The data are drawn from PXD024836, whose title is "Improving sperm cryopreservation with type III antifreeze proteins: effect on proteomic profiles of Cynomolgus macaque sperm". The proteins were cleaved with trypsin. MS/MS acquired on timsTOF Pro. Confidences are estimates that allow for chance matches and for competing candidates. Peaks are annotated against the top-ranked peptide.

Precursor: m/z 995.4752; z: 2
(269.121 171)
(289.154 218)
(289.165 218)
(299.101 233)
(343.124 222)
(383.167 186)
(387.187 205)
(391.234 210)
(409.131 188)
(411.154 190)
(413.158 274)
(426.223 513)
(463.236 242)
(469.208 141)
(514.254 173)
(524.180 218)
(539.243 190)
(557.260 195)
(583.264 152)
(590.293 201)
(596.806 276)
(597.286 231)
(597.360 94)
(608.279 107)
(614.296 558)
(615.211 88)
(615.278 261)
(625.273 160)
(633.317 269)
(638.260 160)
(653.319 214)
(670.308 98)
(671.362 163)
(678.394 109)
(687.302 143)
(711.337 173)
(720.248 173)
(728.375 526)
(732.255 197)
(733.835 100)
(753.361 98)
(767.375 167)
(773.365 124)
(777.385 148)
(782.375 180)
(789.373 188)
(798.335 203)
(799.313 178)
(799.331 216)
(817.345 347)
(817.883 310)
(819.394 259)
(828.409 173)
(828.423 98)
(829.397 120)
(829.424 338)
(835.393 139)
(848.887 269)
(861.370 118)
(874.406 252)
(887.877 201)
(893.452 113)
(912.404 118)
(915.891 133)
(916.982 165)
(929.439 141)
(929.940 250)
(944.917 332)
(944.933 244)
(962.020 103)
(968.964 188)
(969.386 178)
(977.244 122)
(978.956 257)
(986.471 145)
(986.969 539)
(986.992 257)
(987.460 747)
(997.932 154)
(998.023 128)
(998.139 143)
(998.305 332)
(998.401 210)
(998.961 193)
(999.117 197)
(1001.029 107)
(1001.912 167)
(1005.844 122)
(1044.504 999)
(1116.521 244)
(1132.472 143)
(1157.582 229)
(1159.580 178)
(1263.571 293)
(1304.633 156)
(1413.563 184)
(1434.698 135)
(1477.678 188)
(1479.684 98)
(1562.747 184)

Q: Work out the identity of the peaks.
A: 289.165 y2, 426.223 y3, 614.296 y5, 828.423 y7, 1044.504 y9, 1157.582 y10, 1434.698 y12, 753.361 y13^2+, 1562.747 y14, 874.406 y16^2+, 670.308 b7, 1263.571 b12, 1477.678 b14, 773.365 y14-NH3^2+, 929.940 y17-H2O^2+, 539.243 b6-NH3, 929.439 b9-NH3, 986.471 precursor-H2O^2+, 986.969 precursor-NH3^2+

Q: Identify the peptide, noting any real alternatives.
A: IENAGANYLSETLTSHNR
P(correct): 99%
Alternatives: none

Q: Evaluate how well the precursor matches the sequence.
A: m/z (calc) = 995.4849; error = -9.7 ppm.